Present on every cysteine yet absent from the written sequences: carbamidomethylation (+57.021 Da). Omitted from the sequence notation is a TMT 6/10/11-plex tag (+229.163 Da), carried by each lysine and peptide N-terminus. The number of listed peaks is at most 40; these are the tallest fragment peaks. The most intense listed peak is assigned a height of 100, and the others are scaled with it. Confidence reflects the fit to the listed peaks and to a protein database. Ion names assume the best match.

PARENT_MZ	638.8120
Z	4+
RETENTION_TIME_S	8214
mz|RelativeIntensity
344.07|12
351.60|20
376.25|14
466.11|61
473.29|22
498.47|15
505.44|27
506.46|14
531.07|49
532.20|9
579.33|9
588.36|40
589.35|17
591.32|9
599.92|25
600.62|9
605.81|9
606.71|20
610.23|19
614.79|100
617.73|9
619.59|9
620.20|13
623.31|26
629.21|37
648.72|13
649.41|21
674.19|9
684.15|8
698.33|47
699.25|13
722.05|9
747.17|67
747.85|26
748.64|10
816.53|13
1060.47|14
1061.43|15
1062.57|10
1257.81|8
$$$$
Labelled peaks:
376.25 → y1
505.44 → y2
600.62 → y8²⁺
648.72 → y9²⁺
698.33 → y10²⁺
747.17 → y11²⁺
588.36 → b4
816.53 → b6
1060.47 → b8
531.07 → b8²⁺
579.33 → b9²⁺
629.21 → b10²⁺
599.92 → y9-H3PO4²⁺
473.29 → a3
614.79 → p-H3PO4⁴⁺
589.35 → b4+i
Peptide candidates:
1. ASLSPMDEPVPDSES[+79.9663]PVEK (0.80)
2. ASLSPMDEPVPDS[+79.9663]ESPVEK (0.20)
The doubt is over which residue is modified.
Taxon: Mus musculus

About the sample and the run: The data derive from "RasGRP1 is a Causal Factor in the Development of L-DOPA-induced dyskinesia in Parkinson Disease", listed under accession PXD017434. The sample under study is from Mus musculus. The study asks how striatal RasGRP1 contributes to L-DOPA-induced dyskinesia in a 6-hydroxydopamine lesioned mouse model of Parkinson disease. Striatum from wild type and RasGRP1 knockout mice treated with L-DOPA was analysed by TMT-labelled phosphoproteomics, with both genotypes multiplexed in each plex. Sample details: material: striatum; treatment: L-DOPA; extract: phosphopeptide enrichment (Fe-NTA). Peptides were generated by digestion with trypsin. These are CID spectra acquired on Orbitrap Fusion. Fragment tolerance: 0.5 m/z.